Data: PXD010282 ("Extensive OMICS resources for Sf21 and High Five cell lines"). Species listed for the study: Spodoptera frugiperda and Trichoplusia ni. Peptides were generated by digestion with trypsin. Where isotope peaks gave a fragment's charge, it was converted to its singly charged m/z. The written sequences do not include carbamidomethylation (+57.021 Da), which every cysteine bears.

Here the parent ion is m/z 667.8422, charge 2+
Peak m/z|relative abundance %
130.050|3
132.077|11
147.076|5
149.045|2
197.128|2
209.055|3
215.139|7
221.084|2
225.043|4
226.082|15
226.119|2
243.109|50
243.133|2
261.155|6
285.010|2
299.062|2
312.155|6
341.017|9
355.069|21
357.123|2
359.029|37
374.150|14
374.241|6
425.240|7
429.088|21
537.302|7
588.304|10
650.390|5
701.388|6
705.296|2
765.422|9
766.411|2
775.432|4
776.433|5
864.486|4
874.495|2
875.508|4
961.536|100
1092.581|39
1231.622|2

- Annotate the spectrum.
  y3	261.16
y4	374.24
y5	537.30
y6	650.39
y7	765.42
y8	864.49
y9	961.54
y10	1092.58
b2	243.11
b3	374.15
b2-NH3	226.08
b3-NH3	357.12
internal PV	197.13
internal PVD	312.16
internal PVDI	425.24
internal PVDIY	588.30
internal PVDIYI	701.39

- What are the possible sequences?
  NQMPVDIYIGGK [confident, 99%]

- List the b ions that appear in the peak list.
  b2 and b3.

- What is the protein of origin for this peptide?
  leucine--tRNA ligase (LOC113496341, A0A7E5VSN7, Trichoplusia ni), residues 504 to 515.

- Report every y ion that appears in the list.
  y3, y4, y5, y6, y7, y8, y9 and y10.